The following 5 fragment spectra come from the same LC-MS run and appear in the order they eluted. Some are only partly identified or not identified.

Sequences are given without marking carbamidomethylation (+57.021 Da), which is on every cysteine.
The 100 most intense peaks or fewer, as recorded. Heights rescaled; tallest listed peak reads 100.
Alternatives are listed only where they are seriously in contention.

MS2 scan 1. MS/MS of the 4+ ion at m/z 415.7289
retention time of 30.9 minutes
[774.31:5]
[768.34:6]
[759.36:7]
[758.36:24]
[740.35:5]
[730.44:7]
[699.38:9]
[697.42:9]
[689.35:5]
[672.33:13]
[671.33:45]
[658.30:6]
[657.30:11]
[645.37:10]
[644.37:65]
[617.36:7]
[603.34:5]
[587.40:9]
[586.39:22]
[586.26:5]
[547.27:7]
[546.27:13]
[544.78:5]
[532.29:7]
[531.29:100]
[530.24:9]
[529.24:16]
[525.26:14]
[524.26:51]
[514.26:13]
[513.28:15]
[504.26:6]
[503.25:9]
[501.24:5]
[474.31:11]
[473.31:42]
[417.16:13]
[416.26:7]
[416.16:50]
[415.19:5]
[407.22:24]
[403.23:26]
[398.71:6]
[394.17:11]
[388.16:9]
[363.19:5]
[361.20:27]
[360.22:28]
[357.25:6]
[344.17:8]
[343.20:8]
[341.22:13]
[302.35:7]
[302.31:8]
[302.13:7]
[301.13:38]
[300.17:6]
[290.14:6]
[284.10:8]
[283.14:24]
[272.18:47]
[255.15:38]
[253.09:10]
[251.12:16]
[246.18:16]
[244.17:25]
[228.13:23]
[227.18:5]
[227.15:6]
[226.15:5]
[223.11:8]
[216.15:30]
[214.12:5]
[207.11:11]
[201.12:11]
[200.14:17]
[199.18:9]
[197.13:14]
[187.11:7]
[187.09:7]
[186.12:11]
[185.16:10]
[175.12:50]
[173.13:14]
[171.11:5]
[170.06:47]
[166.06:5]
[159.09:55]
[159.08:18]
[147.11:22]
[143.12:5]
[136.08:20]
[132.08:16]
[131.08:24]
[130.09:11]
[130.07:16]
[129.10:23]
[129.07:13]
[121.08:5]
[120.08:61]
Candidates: no peptide assigned

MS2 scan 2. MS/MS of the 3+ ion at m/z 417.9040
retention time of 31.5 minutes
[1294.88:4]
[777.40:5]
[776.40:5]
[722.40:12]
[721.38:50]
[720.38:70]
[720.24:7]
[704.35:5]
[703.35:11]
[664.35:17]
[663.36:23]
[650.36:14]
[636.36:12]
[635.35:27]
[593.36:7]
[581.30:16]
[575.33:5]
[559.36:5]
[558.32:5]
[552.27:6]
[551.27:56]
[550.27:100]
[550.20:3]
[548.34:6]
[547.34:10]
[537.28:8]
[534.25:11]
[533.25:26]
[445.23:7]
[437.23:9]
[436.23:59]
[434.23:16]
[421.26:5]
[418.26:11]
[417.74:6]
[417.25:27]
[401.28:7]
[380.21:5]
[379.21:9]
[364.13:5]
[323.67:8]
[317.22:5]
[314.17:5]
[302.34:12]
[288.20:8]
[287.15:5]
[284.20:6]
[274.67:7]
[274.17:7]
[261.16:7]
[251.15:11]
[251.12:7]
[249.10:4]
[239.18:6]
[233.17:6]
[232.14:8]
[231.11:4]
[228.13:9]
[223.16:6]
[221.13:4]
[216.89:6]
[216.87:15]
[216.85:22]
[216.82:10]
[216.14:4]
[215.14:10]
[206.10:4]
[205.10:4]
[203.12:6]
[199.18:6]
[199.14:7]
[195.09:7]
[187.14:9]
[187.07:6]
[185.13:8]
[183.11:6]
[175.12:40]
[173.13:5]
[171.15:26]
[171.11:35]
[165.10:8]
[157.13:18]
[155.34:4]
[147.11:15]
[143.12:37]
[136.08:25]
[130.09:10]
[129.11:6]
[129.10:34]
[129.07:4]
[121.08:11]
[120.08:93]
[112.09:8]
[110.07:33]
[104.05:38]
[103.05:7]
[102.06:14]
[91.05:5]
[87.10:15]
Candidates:
#1 LHLGHLFSATR (60%)
#2 IHLGHLFSATR (10%)
#3 something else (30%)
Fragment ions (best match): y1 = 175.12, y4 = 434.23, y5 = 581.30, y10^3+ = 380.21, b2 = 251.15, b4 = 421.26, b5 = 558.32, y3-H2O^2+ = 165.10, y8-NH3^2+ = 436.23, a2 = 223.16, int HLGH = 445.23, immonium H = 110.07, immonium R-NH3 = 112.09, immonium F = 120.08, immonium R = 129.11, immonium F isotope = 121.08

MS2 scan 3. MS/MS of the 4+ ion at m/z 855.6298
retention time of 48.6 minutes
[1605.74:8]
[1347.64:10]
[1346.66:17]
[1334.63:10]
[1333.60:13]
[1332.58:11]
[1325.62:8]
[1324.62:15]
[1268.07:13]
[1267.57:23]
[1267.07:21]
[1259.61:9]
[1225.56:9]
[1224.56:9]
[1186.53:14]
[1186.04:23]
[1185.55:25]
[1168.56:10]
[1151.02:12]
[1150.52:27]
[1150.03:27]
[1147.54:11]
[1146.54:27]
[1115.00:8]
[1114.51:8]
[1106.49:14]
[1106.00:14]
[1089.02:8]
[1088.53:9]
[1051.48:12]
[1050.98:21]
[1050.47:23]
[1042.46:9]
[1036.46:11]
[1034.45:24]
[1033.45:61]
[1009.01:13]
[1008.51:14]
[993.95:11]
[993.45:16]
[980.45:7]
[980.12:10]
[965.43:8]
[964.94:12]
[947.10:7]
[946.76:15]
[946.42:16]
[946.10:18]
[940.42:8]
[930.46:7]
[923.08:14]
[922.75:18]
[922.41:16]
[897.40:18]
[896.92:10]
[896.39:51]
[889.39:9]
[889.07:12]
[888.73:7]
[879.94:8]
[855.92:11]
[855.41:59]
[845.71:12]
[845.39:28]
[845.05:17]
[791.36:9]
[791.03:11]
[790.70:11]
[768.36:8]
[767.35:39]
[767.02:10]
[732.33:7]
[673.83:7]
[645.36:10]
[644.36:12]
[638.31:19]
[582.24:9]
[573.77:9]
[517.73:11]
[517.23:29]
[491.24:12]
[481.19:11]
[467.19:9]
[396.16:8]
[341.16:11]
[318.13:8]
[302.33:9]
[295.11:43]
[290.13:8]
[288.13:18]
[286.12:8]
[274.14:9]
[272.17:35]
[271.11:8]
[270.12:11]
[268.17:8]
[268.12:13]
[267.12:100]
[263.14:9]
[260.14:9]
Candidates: not identified

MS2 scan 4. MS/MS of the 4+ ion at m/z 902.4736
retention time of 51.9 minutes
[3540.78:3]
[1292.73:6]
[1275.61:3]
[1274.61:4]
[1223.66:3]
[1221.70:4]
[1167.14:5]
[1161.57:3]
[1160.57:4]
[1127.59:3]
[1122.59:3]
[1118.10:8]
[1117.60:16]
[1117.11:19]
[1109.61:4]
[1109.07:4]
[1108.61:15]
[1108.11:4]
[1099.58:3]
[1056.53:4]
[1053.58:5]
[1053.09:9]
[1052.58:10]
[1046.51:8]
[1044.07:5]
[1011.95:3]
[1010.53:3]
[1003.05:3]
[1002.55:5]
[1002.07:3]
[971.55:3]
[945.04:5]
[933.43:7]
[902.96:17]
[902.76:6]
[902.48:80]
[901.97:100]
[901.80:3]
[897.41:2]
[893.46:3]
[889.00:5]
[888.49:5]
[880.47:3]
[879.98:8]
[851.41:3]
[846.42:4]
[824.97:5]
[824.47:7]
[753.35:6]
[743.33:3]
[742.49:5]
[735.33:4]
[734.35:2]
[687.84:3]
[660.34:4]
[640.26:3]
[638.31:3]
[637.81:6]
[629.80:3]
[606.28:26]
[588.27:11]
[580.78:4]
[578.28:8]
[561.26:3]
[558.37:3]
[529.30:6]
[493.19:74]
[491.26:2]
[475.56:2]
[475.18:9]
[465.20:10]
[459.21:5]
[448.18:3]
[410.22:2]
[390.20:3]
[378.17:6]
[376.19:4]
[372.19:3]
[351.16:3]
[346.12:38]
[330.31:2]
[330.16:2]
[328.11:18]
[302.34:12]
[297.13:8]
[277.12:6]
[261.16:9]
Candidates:
#1 KSLAEMGDTLNNVETNLQNQIAIHNDAIAALRK via the M+1 peak (90%)
Fragment ions: y5 = 558.37, y7 = 742.49, y9 = 971.55, y10 = 1108.61, y11 = 1221.70, y12 = 1292.73, y15^2+ = 824.47, y16^2+ = 888.49, y17^2+ = 945.04, y18^2+ = 1002.07, y19^2+ = 1052.58, y20^2+ = 1117.11, y22^2+ = 1223.66, b5 = 529.30, b6 = 660.34, b9 = 933.43, b10 = 1046.51, b11 = 1160.57, b11^2+ = 580.78, b12 = 1274.61, b12^2+ = 637.81, y16-NH3^2+ = 879.98, y19-NH3^2+ = 1044.07, y20-H2O^2+ = 1108.11, b14-NH3^2+ = 743.33, int DTL = 330.16, y15^2+ isotope = 824.97, y19^2+ isotope = 1053.09, y10 isotope = 1109.61, y20^2+ isotope = 1117.60, y20^2+ 2nd isotope = 1118.10, b11 isotope = 1161.57, b12 isotope = 1275.61

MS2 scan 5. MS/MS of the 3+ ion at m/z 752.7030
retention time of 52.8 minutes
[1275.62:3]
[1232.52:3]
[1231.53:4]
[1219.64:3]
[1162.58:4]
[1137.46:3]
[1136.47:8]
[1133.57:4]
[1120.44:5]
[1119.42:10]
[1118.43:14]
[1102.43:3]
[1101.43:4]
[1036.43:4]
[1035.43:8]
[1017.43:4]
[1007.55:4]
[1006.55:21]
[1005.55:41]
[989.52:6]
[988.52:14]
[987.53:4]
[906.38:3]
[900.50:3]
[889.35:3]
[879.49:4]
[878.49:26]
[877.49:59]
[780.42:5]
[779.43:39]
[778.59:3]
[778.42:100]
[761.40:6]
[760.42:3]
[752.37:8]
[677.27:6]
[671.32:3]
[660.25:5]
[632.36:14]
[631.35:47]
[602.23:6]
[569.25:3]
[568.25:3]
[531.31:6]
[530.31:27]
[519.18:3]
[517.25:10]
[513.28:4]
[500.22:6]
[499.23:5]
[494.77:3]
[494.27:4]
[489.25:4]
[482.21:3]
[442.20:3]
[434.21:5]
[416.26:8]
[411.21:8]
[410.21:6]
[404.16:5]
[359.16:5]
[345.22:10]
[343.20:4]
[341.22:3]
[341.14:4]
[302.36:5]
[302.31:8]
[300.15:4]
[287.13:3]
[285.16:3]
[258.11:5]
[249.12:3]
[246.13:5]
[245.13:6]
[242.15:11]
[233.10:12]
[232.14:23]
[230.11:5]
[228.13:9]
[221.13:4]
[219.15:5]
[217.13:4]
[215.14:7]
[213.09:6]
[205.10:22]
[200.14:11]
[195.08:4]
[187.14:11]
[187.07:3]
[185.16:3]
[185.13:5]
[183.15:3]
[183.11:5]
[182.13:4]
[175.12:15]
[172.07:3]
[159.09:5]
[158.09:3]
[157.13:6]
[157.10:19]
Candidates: no reliable match

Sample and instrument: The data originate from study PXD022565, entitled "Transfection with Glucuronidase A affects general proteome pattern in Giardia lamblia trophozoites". The sample was taken from Giardia duodenalis assemblage B. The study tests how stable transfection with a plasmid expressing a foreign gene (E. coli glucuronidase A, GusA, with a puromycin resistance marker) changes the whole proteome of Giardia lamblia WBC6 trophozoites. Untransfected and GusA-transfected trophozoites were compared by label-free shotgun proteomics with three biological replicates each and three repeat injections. Conditions of this sample: strain: WBC6; material: trophozoites; genotype: wild type (untransfected); medium: modified TYI-S-33. enzyme=trypsin. Precursors were fragmented using HCD; instrument: Q Exactive HF.